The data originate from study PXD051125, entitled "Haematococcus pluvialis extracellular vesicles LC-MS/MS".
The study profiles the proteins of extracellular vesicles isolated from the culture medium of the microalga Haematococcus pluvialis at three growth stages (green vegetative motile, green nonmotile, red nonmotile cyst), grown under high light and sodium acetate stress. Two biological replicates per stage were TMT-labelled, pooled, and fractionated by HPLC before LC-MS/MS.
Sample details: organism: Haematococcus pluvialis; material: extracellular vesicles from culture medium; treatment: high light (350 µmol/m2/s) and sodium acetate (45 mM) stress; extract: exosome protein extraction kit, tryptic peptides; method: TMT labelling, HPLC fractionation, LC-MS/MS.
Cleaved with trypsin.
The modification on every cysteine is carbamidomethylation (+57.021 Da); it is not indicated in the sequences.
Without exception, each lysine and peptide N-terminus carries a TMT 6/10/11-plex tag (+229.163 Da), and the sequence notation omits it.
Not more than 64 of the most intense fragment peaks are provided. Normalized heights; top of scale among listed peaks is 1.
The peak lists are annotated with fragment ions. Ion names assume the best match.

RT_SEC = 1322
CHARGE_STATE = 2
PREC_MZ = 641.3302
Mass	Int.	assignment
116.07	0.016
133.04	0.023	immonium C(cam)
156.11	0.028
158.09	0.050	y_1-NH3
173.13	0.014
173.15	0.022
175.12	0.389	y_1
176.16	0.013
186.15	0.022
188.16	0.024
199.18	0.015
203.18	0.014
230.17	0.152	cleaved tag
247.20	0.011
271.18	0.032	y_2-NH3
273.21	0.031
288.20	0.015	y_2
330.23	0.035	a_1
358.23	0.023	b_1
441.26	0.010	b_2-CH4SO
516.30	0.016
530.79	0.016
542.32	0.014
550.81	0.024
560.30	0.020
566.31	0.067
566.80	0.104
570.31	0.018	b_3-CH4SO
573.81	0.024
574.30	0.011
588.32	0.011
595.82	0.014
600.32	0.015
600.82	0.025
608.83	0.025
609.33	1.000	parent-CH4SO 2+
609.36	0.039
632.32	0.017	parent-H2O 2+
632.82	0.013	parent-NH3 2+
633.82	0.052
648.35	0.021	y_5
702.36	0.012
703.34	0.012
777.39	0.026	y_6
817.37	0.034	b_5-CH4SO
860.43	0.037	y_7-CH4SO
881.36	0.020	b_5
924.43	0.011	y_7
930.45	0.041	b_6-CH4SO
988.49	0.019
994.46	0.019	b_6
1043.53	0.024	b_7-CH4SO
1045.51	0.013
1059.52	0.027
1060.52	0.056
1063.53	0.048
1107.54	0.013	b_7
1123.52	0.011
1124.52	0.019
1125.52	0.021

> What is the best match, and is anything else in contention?
* QM[Oxidation]ECSLIR, almost certain